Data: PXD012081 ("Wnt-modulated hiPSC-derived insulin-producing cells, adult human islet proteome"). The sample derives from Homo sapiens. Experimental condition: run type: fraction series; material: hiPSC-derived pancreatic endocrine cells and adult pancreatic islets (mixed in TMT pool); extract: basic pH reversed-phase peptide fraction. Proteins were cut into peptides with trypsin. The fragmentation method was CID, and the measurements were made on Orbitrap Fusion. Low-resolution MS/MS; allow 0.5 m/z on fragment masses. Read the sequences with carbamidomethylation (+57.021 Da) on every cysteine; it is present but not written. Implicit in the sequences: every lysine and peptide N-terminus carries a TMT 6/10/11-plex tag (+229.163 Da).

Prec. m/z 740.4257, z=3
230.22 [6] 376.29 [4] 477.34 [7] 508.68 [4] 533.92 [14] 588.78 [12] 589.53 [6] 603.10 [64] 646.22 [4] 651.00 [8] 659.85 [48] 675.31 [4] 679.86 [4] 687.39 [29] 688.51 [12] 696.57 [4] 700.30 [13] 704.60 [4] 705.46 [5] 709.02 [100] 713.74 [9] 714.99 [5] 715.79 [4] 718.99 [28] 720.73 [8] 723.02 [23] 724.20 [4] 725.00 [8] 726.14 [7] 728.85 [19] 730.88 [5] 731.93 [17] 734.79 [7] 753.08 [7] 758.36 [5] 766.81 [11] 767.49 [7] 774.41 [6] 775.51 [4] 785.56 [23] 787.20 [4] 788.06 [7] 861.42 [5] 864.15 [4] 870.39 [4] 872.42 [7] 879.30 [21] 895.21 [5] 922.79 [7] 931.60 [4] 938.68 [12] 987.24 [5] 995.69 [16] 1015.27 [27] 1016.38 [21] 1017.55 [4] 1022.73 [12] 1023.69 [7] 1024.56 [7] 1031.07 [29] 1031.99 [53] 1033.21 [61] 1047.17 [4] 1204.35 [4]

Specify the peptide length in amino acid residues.
Residue count: 16.

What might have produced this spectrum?
NSSQSGGKPGSSPITK
Match confidence: very strong
Not ruled out: nothing close

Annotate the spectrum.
[(376.29, "y1"), (477.34, "y2"), (687.39, "y4"), (774.41, "y5"), (861.42, "y6"), (895.21, "y14^2"), (938.68, "y15^2"), (646.22, "b4"), (603.10, "b8^2"), (679.86, "b10^2"), (766.81, "b12^2"), (922.79, "b15^2"), (688.51, "y4+i"), (775.51, "y5+i")]